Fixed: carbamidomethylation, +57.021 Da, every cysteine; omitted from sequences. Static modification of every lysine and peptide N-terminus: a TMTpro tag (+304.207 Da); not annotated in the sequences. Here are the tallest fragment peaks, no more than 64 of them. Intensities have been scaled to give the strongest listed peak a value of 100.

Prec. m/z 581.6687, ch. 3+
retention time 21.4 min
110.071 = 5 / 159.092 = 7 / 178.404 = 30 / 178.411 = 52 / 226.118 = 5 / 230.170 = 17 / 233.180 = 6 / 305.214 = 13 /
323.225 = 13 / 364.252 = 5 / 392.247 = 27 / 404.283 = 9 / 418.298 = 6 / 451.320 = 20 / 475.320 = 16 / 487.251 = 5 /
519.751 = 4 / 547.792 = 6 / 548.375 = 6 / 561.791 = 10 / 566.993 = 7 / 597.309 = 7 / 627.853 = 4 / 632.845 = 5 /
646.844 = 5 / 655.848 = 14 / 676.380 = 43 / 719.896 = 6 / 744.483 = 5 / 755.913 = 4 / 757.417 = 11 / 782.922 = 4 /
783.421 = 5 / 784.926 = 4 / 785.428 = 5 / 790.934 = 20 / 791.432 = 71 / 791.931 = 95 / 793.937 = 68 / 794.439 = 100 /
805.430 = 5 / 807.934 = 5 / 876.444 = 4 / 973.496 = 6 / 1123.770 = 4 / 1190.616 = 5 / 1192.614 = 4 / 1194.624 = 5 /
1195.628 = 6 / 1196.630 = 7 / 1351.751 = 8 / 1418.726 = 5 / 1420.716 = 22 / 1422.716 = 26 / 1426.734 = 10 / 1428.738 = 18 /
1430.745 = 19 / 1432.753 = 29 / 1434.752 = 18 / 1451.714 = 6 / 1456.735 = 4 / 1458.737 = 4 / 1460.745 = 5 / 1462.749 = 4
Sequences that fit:
1. SPPGQVTEAVK plus a sodium ion in place of a proton (+21.982 Da), site not determined: 25%
Matched peaks:
110.071 = 5 <unknown> / 159.092 = 7 <unknown> / 178.404 = 30 <unknown> / 178.411 = 52 <unknown> / 226.118 = 5 <unknown> / 230.170 = 17 <unknown> / 233.180 = 6 <unknown> / 305.214 = 13 <intact tag> /
323.225 = 13 <unknown> / 364.252 = 5 <a1> / 392.247 = 27 <b1> / 404.283 = 9 <unknown> / 418.298 = 6 <unknown> / 451.320 = 20 <y1> / 475.320 = 16 <unknown> / 487.251 = 5 <unknown> /
519.751 = 4 <unknown> / 547.792 = 6 <unknown> / 548.375 = 6 <unknown> / 561.791 = 10 <unknown> / 566.993 = 7 <unknown> / 597.309 = 7 <unknown> / 627.853 = 4 <y9++> / 632.845 = 5 <unknown> /
646.844 = 5 <unknown> / 655.848 = 14 <unknown> / 676.380 = 43 <y10++> / 719.896 = 6 <unknown> / 744.483 = 5 <unknown> / 755.913 = 4 <unknown> / 757.417 = 11 <unknown> / 782.922 = 4 <unknown> /
783.421 = 5 <unknown> / 784.926 = 4 <unknown> / 785.428 = 5 <unknown> / 790.934 = 20 <unknown> / 791.432 = 71 <unknown> / 791.931 = 95 <unknown> / 793.937 = 68 <unknown> / 794.439 = 100 <unknown> /
805.430 = 5 <unknown> / 807.934 = 5 <unknown> / 876.444 = 4 <unknown> / 973.496 = 6 <unknown> / 1123.770 = 4 <unknown> / 1190.616 = 5 <unknown> / 1192.614 = 4 <unknown> / 1194.624 = 5 <unknown> /
1195.628 = 6 <unknown> / 1196.630 = 7 <unknown> / 1351.751 = 8 <y10> / 1418.726 = 5 <unknown> / 1420.716 = 22 <unknown> / 1422.716 = 26 <unknown> / 1426.734 = 10 <unknown> / 1428.738 = 18 <unknown> /
1430.745 = 19 <unknown> / 1432.753 = 29 <unknown> / 1434.752 = 18 <unknown> / 1451.714 = 6 <unknown> / 1456.735 = 4 <unknown> / 1458.737 = 4 <unknown> / 1460.745 = 5 <unknown> / 1462.749 = 4 <unknown>

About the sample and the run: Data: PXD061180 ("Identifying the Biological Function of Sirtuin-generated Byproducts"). The sample was obtained from Homo sapiens. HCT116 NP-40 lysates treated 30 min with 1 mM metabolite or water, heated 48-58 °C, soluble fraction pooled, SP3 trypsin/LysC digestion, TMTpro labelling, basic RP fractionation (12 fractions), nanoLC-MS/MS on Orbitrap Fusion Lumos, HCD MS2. Experimental condition: strain: HCT116; material: cell lysate; extract: soluble fraction after 48-58 °C heat gradient; multiplexed treatments: water control, O-acetyl-ADP-ribose, ADP-ribose, nicotinamide, NAD, AMP (1 mM each). Proteolysis was carried out with trypsin. Precursors were fragmented using HCD; instrument: Orbitrap Fusion Lumos.